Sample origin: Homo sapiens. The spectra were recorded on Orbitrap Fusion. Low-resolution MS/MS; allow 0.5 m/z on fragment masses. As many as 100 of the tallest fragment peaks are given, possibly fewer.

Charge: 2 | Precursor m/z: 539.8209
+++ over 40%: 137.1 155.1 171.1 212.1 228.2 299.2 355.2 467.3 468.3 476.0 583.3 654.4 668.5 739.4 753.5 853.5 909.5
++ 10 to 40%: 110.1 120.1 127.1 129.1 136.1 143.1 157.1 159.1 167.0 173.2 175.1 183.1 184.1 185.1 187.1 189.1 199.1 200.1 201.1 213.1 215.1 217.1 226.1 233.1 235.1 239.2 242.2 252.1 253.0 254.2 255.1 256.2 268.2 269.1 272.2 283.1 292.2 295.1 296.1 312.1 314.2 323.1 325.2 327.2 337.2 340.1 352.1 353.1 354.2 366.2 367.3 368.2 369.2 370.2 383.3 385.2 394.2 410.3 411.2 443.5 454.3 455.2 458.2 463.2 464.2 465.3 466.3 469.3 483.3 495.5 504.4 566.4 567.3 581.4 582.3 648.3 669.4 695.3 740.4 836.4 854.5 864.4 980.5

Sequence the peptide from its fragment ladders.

Precursor: m/z 539.8209; charge: 2+; neutral mass: 1077.627 Da.

The y ions, taken from the C-terminus, build up from water plus a proton (19.018):
y ion 155.1: +136.1 = a stretch that the mass alone does not identify
y ion 268.2: +113.1 = L/I
y ion 355.2: +87.0 = S
y ion 581.4: +226.2 = a gap (could be E + P, or L/I + L/I, in either order)
y ion 668.5: +87.1 = S
y ion 739.4: +70.9 = A
y ion 853.5: +114.1 = N
Delta (MH+ - last y): 225.1 = a gap (could be K/Q + P, in either order)

b ions: N-terminus first, starting mass one proton (1.007):
b ion 129.1: +128.1 = a gap (could be K/Q, or A + G, in either order)
b ion 226.1: +97.0 = P
b ion 340.1: +114.0 = N
b ion 411.2: +71.1 = A

That gives [gap 128.1]PNAS[gap 226.2]SL[gap 136.1]; these steps do not settle the rest. Any L could be I.

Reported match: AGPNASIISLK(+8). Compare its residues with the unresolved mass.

The gap of 128.1 is AG, calculated 128.059.
The gap of 226.2 is II, calculated 226.168.
The gap of 136.1 is K(+8), calculated 136.109.
Total: 1077.627 Da calculated, 1077.627 Da from the precursor.

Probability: 99%
Labelled peaks: 129.1: b2 | 137.1: y1-H2O | 155.1: y1 | 226.1: b3 | 268.2: y2 | 312.1: a4 | 323.1: b4-NH3 | 337.2: y3-H2O | 340.1: b4 | 355.2: y3 | 370.2: y7++ | 411.2: b5 | 476.0: y9++ | 504.4: y10++ | 581.4: y5 | 668.5: y6 | 669.4: y6 13C | 739.4: y7 | 740.4: y7 13C | 836.4: y8-NH3 | 853.5: y8 | 854.5: y8 13C